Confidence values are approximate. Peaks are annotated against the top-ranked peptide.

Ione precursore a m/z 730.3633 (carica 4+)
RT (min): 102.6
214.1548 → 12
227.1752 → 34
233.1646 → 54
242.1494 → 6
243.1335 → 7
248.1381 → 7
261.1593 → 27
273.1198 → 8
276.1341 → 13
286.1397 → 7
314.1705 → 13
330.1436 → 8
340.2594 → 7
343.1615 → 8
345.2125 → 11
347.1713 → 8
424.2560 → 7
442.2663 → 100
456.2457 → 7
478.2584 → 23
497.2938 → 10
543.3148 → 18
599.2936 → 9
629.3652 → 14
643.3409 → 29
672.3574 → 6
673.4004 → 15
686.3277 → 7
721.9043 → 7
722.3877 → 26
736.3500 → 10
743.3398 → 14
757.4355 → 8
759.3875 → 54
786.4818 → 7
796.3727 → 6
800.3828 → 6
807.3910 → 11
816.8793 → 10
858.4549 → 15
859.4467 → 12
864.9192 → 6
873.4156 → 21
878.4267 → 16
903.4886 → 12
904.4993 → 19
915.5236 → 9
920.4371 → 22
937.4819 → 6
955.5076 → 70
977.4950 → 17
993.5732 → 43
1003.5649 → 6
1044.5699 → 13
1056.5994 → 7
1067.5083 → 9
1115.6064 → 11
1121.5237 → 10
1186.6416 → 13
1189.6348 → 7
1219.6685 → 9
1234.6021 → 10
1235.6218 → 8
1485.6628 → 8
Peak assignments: 345.2125 [y3+]; 442.2663 [y4+]; 543.3148 [y5+]; 672.3574 [y6+]; 759.3875 [y7+]; 858.4549 [y8+]; 955.5076 [y9+]; 478.2584 [y9++]; 261.1593 [b2+]; 599.2936 [b10++]; 873.4156 [b15++]; 424.2560 [y4-H2O+]; 807.3910 [b14-H2O++]; 233.1646 [a2+]; 273.1198 [int(TGN)]
Likeliest peptide: FLYDSSLPHHYLTGNFAPVSETPPTK (prob. 90%)
Monoisotopic mass: 2917.4287 Da | Bond coverage: 10 of 25 | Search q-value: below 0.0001 | From protein: carotenoid 9,10-dioxygenase (LOC100789210, I1M0X0) | Protein positions: 40-65 | Observed mass: 2917.424 Da | Residues the ladder does not order: F1-L2, Y3-H10, Y11-N15, F16-A17, P24-K26

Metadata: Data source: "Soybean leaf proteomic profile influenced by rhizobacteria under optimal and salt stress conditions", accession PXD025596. Source organism: Glycine max. Experimental condition: material: leaf; setting: growth chamber, vermiculite; time: 28 days after planting. Peptides were generated by digestion with trypsin. Data were collected on Q Exactive HF.